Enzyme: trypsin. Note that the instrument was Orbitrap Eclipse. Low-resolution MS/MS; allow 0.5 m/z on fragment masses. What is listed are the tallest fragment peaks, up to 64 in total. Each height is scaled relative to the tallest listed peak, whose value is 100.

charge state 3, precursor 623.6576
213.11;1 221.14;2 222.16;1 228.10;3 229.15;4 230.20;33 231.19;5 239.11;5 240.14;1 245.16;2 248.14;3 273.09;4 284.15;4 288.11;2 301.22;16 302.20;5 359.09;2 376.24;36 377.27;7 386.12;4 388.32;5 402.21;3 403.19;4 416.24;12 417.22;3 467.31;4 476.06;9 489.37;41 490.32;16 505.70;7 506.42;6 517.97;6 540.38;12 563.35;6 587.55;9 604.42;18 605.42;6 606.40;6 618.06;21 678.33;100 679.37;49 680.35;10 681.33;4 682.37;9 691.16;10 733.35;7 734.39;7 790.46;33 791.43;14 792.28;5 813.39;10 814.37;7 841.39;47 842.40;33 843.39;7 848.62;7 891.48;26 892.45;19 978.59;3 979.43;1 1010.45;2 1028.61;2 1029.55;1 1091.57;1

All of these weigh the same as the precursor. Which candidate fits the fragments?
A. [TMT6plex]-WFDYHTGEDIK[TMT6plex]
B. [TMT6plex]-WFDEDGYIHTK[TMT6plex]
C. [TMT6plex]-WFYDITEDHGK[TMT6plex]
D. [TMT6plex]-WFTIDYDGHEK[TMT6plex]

(A)
Series b and y, matched ions: 16 for A, 6 for B, 6 for C and 8 for D.

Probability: 0.99
Assigned peaks: y1 376.24 | y1+i 377.27 | a1 388.32 | b1 416.24 | b1+i 417.22 | y2 489.37 | y2+i 490.32 | b6^2 540.38 | b2 563.35 | y3 604.42 | y3+i 605.42 | b3 678.33 | b3+i 679.37 | b9^2 691.16 | y4 733.35 | y5 790.46 | y5+i 791.43 | a4 813.39 | b4 841.39 | y6 891.48 | y6+i 892.45 | b5 978.59 | b5+i 979.43 | y7 1028.61